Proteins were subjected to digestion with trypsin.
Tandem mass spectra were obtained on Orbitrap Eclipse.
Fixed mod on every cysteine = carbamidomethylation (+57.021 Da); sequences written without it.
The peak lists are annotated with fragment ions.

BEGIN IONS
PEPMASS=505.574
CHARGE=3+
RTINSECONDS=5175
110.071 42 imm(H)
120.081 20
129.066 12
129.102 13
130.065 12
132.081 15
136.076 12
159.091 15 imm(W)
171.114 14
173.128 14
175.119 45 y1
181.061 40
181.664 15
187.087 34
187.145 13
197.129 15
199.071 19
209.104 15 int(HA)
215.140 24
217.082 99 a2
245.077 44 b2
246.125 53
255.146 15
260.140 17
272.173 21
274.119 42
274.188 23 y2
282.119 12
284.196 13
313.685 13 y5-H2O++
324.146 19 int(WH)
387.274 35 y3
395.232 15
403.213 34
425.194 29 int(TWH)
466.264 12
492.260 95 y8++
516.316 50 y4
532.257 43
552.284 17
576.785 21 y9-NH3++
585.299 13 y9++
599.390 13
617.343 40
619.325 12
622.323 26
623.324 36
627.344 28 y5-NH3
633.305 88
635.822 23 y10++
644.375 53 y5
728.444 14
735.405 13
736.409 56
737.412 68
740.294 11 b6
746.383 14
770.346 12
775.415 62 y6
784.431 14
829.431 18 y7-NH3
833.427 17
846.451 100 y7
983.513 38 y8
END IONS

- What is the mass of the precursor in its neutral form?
  The calculation (m/z − 1.00728) × 3 returns 1513.700 Da.

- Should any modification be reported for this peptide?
  No reportable modification.

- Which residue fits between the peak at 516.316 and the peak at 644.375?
  Observed 128.059, residue mass 128.059, matched to glutamine (Q).

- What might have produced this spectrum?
  DETWHAMQELVR
Confidence: near certain, 99%

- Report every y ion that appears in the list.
  y1, y2, y3, y4, y5, y6, y7, y8, y9 and y10.

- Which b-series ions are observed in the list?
  b2 and b6.

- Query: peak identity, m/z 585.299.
  What appears at m/z 585.299 is y9++, namely the last 9 residues (WHAMQELVR), charge 2+.

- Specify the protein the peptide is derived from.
  Phosphoenolpyruvate transferase (fbiA, P9WP81), residues 83 to 94.